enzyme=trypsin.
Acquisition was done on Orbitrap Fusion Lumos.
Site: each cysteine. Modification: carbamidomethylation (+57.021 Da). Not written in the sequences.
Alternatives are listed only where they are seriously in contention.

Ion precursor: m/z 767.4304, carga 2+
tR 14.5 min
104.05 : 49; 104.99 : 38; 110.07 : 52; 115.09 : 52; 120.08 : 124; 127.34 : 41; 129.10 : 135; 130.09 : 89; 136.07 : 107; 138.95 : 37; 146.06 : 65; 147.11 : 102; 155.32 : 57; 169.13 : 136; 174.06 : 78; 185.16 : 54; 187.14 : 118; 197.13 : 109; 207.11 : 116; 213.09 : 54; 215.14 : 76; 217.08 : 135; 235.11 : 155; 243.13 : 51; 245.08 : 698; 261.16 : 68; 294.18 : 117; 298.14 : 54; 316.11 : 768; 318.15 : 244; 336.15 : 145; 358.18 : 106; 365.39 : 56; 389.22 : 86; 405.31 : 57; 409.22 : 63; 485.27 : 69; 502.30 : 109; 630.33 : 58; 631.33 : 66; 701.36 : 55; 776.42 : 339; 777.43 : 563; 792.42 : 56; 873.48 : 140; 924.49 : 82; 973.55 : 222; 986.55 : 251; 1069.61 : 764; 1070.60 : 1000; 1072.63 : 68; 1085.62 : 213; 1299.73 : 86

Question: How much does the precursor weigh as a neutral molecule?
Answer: Neutral mass: 1532.846 Da; formula: (m/z − 1.00728) × 2.

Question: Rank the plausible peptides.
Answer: YATIVLELEQLNK
Confidence: firm
Lower-ranked matches: none

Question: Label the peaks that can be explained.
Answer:
* 129.10 = y1-H2O
* 130.09 = y1-NH3
* 136.07 = imm(Y)
* 147.11 = y1
* 207.11 = a2
* 235.11 = b2
* 261.16 = y2
* 318.15 = b3-H2O
* 336.15 = b3
* 485.27 = y4-NH3
* 502.30 = y4
* 631.33 = y5
* 986.55 = y8
* 1085.62 = y9
* 1299.73 = y11

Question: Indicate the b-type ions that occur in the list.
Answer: b2 and b3.

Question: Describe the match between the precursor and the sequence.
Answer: +0.8 ppm, based on a calculated m/z of 767.4298.

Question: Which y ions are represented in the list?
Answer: y1, y2, y4, y5, y8, y9 and y11.

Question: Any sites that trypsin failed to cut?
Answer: No site was missed.